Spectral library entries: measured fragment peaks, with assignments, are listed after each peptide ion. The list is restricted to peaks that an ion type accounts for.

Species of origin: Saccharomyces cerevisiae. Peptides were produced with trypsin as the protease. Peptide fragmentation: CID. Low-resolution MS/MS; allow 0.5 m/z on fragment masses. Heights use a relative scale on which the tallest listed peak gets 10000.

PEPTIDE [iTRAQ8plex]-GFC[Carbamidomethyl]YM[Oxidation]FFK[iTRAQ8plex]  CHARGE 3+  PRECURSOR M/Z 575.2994
373.17=2069 [y3^2]
416.98=1647 [b4^2]
451.25=7065 [y1]
452.22=1555 [y1 isotope]
490.41=10000 [b5^2]
563.86=7026 [b6^2]
598.30=6440 [y2]
599.35=1429 [y2 isotope]
637.17=4714 [b7^2]
669.14=867 [b3]
745.27=1527 [y3]
832.34=508 [b4]
979.43=1749 [b5]
980.33=434 [b5 isotope]
1126.48=307 [b6]
Confidence in the match: 99%

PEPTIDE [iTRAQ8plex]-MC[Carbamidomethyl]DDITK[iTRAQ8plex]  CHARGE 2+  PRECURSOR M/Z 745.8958
436.14=2456 [b1]
451.20=4453 [y1]
452.17=1224 [y1 isotope]
552.25=3582 [y2]
596.06=1368 [b2]
665.52=10000 [y3]
711.26=6045 [b3]
712.31=800 [b3 isotope]
736.54=3350 [prec-18^2]
780.44=3894 [y4]
826.10=9263 [b4]
827.08=887 [b4 isotope]
895.43=1675 [y5]
939.31=2783 [b5]
1022.36=1466 [b6-18]
1040.41=3430 [b6]
1055.41=2301 [y6]
Confidence in the match: 99%

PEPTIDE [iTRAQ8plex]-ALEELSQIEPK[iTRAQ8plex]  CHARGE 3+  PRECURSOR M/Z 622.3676
274.76=1502 [y2^2]
430.95=490 [b5^2]
451.25=2364 [y1]
452.21=340 [y1 isotope]
538.39=1717 [b7^2]
548.50=9957 [y2]
594.87=7270 [b8^2]
659.52=10000 [b9^2]
677.51=2247 [y3]
707.98=866 [b10^2]
1317.78=314 [b9]
1318.81=318 [b9 isotope]
Confidence in the match: 99%

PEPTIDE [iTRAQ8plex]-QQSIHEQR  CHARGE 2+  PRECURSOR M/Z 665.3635
302.84=1407 [y2]
405.10=2573 [a1]
433.29=1804 [b1]
648.13=7954 [b3]
649.02=2593 [b3 isotope]
656.63=6084 [prec-18^2]
769.08=6094 [y6]
897.27=2937 [y7]
1027.23=10000 [b6]
Confidence in the match: 90%